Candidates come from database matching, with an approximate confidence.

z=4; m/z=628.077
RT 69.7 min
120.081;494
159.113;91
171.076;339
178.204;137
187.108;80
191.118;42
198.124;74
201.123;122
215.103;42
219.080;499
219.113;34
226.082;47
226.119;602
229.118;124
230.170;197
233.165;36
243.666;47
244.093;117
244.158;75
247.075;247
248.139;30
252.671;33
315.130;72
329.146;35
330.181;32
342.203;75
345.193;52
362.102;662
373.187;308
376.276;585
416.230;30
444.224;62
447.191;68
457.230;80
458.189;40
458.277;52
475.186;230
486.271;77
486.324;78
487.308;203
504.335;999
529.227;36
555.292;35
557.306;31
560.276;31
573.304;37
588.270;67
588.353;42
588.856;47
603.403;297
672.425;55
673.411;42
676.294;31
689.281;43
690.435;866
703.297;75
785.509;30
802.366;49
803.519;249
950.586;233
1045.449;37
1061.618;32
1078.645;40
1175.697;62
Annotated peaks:
ion	m/z
y1	376.276
y2	504.335
y2^2+	252.671
y3	603.403
y4	690.435
y5	803.519
y6	950.586
y7	1078.645
y8	1175.697
y8^2+	588.353
b2	247.075
b3	362.102
b4	475.186
b5	588.270
b6	703.297
b7	802.366
b9	1045.449
y2-18	486.324
y2-17	487.308
y2-17^2+	244.158
y4-18	672.425
y4-17	673.411
y5-18	785.509
y7-17	1061.618
a2	219.080
a4	447.191
a5	560.276
SV-28 internal	159.113
SV internal	187.108
AF-28 internal	191.118
PQ-28 internal	198.124
LS internal	201.123
DV internal	215.103
AF internal	219.113
NE-18 internal	226.082
PQ internal	226.119
DL internal	229.118
NE internal	244.093
NEA internal	315.130
DVN internal	329.146
DLI internal	342.203
PQF internal	373.187
FAPQ internal	444.224
DLID internal	457.230
DVNE internal	458.189
PQFL internal	486.271
PQFLS internal	573.304
immonium F	120.081
cleaved tag	230.170
y8^2+ 13C	588.856
Peptide candidates:
1. DMDLIDVNEAFAPQFLSVQK[+229.1629] | 99%
Formula: C110[13C]4H178N25[15N]O35S; Theoretical neutral mass: 2508.2773 Da; Matched intensity: 90%; Cleavages seen: 15 of 19; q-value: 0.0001; Residues the ladder does not order: D1-M2, N8-E9, A10-A12

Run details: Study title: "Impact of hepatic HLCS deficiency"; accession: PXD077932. Sample: Mus musculus. Recorded for this sample: run type: fraction series; material: liver; genotype: Hlcs floxed; time: 24 h fasted; tmt mix: eGFP-injected control and iCre-injected Hlcs liver knockout; fraction: 2. Protease used: trypsin. Acquired on Orbitrap Fusion Lumos with HCD.